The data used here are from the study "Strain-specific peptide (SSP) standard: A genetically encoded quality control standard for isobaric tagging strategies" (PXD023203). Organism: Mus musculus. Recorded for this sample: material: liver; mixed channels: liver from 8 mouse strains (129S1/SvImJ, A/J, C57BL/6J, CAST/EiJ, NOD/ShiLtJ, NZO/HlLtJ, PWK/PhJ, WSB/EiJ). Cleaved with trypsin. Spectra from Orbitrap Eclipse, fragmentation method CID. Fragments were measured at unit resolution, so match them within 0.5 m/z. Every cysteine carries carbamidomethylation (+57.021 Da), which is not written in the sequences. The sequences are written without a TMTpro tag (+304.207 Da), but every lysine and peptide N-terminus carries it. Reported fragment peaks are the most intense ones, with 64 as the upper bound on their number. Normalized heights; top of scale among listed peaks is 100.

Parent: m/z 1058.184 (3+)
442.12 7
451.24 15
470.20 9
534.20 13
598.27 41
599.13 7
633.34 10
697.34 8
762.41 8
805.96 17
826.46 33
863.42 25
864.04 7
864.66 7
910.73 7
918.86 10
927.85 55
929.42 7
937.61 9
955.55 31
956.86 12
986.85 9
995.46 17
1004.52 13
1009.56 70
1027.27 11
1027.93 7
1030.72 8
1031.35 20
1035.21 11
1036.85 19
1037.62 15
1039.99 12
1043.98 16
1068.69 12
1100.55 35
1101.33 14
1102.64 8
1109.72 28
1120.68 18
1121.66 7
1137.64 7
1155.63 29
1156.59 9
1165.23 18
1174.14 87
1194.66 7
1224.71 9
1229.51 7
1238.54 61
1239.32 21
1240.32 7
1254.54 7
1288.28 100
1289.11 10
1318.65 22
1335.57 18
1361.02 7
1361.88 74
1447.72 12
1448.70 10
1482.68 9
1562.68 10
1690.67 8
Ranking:
#1 HSVNNTYSQFQDEYSLEEVM[+15.9949]K - very high, 99%
Mods: oxidation on M20; Elemental formula: C126[13C]14H212N30[15N]4O47S; Backbone bonds with an ion: 14 of 20; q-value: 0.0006; Protein's organism: Mus musculus; Precursor neutral mass: 3171.530 Da
Marked peaks: 451.24 -> y1; 598.27 -> y2; 697.34 -> y3; 826.46 -> y4; 955.55 -> y5; 1068.69 -> y6; 1155.63 -> y7; 1318.65 -> y8; 1447.72 -> y9; 1562.68 -> y10; 1690.67 -> y11; 1027.27 -> y14++; 442.12 -> b1; 1120.68 -> b7; 1335.57 -> b9; 1482.68 -> b10; 805.96 -> b11++; 863.42 -> b12++; 927.85 -> b13++; 1009.56 -> b14++; 1109.72 -> b16++; 1174.14 -> b17++; 1238.54 -> b18++; 1288.28 -> b19++; 1361.88 -> b20++; 937.61 -> y5-H2O; 1137.64 -> y7-H2O; 1102.64 -> b7-H2O; 1043.98 -> b15-H2O++; 1100.55 -> b16-H2O++; 1165.23 -> b17-H2O++; 1229.51 -> b18-H2O++; 929.42 -> a6; 599.13 -> y2 isotope; 1121.66 -> b7 isotope; 1156.59 -> y7 isotope; 1448.70 -> y9 isotope